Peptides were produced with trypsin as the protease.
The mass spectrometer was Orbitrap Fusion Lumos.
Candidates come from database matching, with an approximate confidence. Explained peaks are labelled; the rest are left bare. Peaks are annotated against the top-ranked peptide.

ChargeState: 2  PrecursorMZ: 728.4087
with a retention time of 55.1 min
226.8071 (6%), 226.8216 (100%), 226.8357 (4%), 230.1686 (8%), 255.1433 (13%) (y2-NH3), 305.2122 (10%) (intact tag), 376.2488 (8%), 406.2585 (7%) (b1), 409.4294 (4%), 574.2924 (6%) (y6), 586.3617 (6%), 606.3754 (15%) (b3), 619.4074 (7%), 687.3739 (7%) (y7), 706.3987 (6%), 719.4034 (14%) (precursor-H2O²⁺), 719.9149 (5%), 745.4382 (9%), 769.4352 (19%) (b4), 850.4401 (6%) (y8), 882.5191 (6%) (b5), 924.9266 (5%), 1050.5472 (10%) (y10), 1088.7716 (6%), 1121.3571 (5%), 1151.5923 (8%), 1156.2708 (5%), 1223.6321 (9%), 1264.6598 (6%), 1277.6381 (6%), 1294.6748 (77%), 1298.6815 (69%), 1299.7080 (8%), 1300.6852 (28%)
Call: [TMTpro]-TSLYLASGSPR
Estimated probability: 90%
Modified residues: a TMTpro tag on the N-terminus; Elemental formula: C58[13C]7H107N15[15N]2O20; Explained intensity: 22%; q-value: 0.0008